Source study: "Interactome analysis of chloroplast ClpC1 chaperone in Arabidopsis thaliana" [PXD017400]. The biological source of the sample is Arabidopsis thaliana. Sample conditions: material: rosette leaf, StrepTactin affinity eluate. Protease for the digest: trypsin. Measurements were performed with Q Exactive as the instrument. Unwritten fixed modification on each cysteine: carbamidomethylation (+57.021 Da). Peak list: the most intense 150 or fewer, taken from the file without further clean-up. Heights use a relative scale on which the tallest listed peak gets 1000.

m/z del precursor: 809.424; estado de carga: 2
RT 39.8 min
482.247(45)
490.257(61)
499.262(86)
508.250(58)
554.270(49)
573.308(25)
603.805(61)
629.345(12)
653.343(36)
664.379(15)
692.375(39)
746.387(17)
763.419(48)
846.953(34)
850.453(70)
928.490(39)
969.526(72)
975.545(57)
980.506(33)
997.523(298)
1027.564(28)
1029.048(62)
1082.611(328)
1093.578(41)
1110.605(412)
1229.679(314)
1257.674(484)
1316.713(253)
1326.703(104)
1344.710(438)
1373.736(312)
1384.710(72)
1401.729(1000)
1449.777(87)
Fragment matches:
482.25  b4
490.26  b9-18^2
499.26  b9^2
629.35  b11^2
692.38  b6
746.39  b7-17
763.42  b7
850.45  b8
969.53  a9
980.51  b9-17
997.52  b9
1082.61  a10
1093.58  b10-17
1110.61  b10
1229.68  a11
1257.67  b11
1316.71  a12
1326.70  b12-18
1344.71  b12
1373.74  a13
1384.71  b13-17
1401.73  b13
ID: NPNRPIASFIFSGPT [very strong, 99%]
Modified residues: none
Theoretical neutral mass: 1616.8311 Da
Matched intensity: 89%
Specificity: one end was not made by the enzyme